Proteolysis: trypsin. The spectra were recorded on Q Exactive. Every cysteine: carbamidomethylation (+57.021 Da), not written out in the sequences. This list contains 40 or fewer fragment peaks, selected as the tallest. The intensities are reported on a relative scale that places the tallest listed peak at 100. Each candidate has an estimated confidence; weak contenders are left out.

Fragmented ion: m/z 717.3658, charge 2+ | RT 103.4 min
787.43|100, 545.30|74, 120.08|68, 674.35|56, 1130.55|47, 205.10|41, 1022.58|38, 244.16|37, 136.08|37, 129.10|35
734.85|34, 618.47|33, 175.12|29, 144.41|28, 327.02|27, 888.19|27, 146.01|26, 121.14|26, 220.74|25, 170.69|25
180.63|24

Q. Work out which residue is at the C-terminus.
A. R (arginine).

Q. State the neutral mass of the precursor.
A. 1432.717 Da [(m/z − 1.00728) × 2].

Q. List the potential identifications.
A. GFVDDIIEPATTR
Confidence: almost certain, 99%

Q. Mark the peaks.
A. 120.08 [immonium F], 175.12 [y1], 205.10 [b2], 545.30 [y5], 674.35 [y6], 787.43 [y7]

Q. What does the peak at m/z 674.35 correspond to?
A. At m/z 674.35 the ion is y6, which denotes the last 6 residues (EPATTR), charge 1+.

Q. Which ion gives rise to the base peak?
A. m/z 787.43 is identified as y7, representing the last 7 residues (IEPATTR), charge 1+.

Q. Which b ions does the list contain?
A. b2.